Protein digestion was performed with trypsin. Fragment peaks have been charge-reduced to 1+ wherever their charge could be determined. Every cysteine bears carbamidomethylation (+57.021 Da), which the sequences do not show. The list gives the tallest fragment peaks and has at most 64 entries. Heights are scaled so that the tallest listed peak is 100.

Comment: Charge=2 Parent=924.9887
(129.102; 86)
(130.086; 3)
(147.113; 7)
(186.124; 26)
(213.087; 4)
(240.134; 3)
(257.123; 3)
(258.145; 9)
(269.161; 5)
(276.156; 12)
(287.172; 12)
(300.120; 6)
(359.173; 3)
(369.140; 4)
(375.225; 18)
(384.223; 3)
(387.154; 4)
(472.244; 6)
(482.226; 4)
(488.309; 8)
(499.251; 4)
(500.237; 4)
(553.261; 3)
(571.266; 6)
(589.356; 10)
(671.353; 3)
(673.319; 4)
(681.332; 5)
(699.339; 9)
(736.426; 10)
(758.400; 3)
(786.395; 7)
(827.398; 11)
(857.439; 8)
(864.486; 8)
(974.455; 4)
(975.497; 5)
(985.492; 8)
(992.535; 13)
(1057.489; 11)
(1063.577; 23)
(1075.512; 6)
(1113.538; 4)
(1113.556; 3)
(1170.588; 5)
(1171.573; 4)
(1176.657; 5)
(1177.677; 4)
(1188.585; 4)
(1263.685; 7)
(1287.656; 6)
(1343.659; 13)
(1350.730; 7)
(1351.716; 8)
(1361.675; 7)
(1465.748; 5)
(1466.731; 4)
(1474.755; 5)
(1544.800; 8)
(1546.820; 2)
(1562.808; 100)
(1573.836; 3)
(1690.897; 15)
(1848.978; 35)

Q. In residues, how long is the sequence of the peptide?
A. 17 residues.

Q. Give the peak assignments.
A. y1 (147.11); y2 (276.16); y3 (375.23); y4 (488.31); y5 (589.36); y6 (736.43); y7 (864.49); y8 (992.54); y9 (1063.58); y10 (1176.66); y11 (1263.69); y12 (1350.73); y13 (1465.75); y14 (1562.81); y15 (1690.90); b3 (287.17); b4 (384.22); b5 (499.25); b7 (673.32); b8 (786.40); b9 (857.44); b10 (985.49); b11 (1113.56); b13 (1361.68); b13 2+ (681.33); b14 (1474.76); b15 (1573.84); y1-H2O (129.10); y1-NH3 (130.09); y2-H2O (258.15); y14-H2O (1544.80); b3-H2O (269.16); b5-NH3 (482.23); b13-H2O (1343.66); a8 (758.40); prec (1848.98); GK internal (186.12); PD internal (213.09); QQ internal (257.12); PDS internal (300.12); PDSS internal (387.15); PDSSL internal (500.24)

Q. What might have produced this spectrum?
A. TGKPDSSLAQQFTIVEK [99%]

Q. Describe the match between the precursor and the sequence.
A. Taking 924.9887 as the calculated m/z, the error equals 0.0 ppm.

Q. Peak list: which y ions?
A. y1, y2, y3, y4, y5, y6, y7, y8, y9, y10, y11, y12, y13, y14 and y15.

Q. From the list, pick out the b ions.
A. b3, b4, b5, b7, b8, b9, b10, b11, b13, b14 and b15.